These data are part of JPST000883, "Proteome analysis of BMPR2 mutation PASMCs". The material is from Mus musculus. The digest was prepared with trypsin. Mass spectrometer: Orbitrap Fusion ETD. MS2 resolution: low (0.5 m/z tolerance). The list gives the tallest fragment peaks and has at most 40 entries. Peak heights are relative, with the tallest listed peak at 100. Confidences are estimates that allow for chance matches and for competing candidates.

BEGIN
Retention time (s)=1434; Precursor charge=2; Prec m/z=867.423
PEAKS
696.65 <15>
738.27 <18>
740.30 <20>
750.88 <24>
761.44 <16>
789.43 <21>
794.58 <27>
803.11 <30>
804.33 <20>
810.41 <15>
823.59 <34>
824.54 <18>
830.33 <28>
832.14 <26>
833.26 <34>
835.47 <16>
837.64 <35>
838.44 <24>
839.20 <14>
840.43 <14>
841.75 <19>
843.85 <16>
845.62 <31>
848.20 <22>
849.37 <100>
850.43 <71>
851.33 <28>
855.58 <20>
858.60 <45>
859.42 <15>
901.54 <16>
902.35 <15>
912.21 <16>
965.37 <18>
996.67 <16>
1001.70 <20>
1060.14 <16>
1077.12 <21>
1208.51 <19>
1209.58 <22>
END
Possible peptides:
  GVGESFKKYPDYESK (very high, 99%)
Molecular formula: C79H116N18O26
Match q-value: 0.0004
Source protein: Hypoxia up-regulated protein 1 (Hyou1, Q9JKR6)
Protein positions: 523-537
Order taken from the database: G1-V2, G3-K8, P10-D11, Y12-K15
Fragment assignments:
738.27  y6
901.54  y7
789.43  y13^2
833.26  b8
996.67  b9
1208.51  b11
858.60  precursor-H2O^2